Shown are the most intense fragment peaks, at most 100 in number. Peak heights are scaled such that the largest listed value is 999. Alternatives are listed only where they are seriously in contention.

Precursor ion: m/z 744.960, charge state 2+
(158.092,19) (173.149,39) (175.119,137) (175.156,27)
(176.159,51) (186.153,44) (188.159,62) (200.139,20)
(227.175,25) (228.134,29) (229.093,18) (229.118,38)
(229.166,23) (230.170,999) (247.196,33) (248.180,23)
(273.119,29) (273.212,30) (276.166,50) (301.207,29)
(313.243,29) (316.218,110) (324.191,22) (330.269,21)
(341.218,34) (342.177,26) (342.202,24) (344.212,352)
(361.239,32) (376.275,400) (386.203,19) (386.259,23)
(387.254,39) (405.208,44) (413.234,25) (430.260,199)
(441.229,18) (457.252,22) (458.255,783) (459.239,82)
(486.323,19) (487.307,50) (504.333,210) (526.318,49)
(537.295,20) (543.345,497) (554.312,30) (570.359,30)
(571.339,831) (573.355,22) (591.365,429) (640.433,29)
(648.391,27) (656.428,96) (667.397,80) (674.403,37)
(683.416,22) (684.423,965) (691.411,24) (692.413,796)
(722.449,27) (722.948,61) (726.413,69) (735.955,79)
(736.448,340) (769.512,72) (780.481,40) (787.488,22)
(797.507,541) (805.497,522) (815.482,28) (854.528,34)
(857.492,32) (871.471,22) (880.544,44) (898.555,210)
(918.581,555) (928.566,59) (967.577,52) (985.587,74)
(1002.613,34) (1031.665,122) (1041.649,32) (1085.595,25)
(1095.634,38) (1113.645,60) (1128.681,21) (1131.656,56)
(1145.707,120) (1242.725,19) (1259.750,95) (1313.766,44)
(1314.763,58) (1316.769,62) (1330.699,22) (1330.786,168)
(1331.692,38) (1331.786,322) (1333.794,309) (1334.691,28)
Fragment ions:
m/z 376.28: y1 +K(tmt)
m/z 504.33: y2 +Q
m/z 591.37: y3 +S
m/z 692.41: y4 +T
m/z 805.50: y5 +I
m/z 918.58: y6 +L
m/z 1031.67: y7 +I
m/z 1145.71: y8 +N
m/z 573.36: y8²⁺
m/z 344.21: b1 +(tmt)-N
m/z 458.26: b2 +N
m/z 571.34: b3 +I
m/z 684.42: b4 +L
m/z 797.51: b5 +I
m/z 898.56: b6 +T
m/z 985.59: b7 +S
m/z 1113.65: b8 +Q
m/z 486.32: y2-H2O
m/z 487.31: y2-NH3
m/z 674.40: y4-H2O
m/z 787.49: y5-H2O
m/z 1128.68: y8-NH3
m/z 441.23: b2-NH3
m/z 554.31: b3-NH3
m/z 667.40: b4-NH3
m/z 780.48: b5-NH3
m/z 880.54: b6-H2O
m/z 967.58: b7-H2O
m/z 1095.63: b8-H2O
m/z 316.22: a1
m/z 430.26: a2
m/z 543.35: a3
m/z 656.43: a4
m/z 769.51: a5
m/z 735.96: precursor-H2O²⁺
m/z 736.45: precursor-NH3²⁺
m/z 200.14: internal NI-CO
m/z 227.18: internal IL
m/z 228.13: internal NI
m/z 341.22: internal NIL
m/z 230.17: tag ion
Putative peptide: (tmt)-NNILITSQK(tmt), 99%
Bond coverage: 8 of 8
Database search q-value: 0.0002
Source protein: Junctophilin (jp, Q966S5)
Species: Drosophila melanogaster
Order not fixed by the main ion series: none

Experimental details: The biological material was derived from Drosophila melanogaster. Experimental condition: run type: fraction series; strain: w1118; material: thorax (skeletal muscle), male; mixed conditions: age 1 week and 8 weeks; fraction: 2. The digestion used trypsin. Measured on Orbitrap Fusion (HCD).